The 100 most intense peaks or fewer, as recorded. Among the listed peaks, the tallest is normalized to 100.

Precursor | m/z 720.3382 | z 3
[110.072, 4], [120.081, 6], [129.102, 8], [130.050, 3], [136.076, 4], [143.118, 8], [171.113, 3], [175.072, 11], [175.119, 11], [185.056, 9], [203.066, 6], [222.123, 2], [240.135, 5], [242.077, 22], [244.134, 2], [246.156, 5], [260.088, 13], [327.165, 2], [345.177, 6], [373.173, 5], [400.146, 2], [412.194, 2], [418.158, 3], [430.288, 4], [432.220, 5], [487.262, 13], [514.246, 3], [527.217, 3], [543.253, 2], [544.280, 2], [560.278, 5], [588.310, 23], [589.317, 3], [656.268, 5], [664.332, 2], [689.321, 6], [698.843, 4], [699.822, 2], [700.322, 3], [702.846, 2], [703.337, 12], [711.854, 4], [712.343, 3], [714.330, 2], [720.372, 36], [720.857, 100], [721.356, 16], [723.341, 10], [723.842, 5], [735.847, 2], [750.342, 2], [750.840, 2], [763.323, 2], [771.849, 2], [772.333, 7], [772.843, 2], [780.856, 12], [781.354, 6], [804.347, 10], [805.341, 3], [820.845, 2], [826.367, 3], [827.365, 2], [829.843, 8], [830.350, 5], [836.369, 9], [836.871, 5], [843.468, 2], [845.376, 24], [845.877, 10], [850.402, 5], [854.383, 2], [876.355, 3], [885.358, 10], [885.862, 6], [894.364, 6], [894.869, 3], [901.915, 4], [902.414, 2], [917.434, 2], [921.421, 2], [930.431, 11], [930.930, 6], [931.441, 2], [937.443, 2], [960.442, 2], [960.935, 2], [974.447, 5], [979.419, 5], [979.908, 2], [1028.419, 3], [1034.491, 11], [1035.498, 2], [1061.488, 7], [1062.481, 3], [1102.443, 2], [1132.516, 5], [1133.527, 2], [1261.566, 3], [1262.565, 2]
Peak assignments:
immonium H: 110.072
immonium Y: 136.076
y(1): 175.119
b(2)-H2O: 222.123
b(2): 240.135
y(2): 246.156
internal SGLD: 373.173
y(4): 432.220
b(9)++: 514.246
y(5)-NH3: 543.253
y(5): 560.278
y(6): 689.321
y(13)++: 699.822
y(13)++ isotope: 700.322
precursor-H2O+++: 714.330
b(14)++: 735.847
y(14)++: 750.342
y(14)++ isotope: 750.840
y(7): 804.347
y(8): 917.434
y(18)++: 960.442
y(18)++ isotope: 960.935
y(9): 974.447
y(10): 1061.488
y(11): 1132.516
y(11) isotope: 1133.527
y(12): 1261.566
y(12) isotope: 1262.565
Rank 1: [-17.0265]-QKGSYLTHEASGLDEQGEAR
ID confidence: firm
Elemental formula: C90H139N27O35
Theoretical neutral mass: 2157.9927 Da
Mass error: +0.0 ppm
Intensity explained: 17%
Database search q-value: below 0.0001
Taxon: Mus musculus
Order taken from the database: Q1-K2, G3-L6, G17-E18

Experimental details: Taxon: Mus musculus. Sample details: genotype: wild type; material: forebrain; extract: integral membrane fraction (carbonate-extracted); time: adult. The protein sample was treated with trypsin for digestion.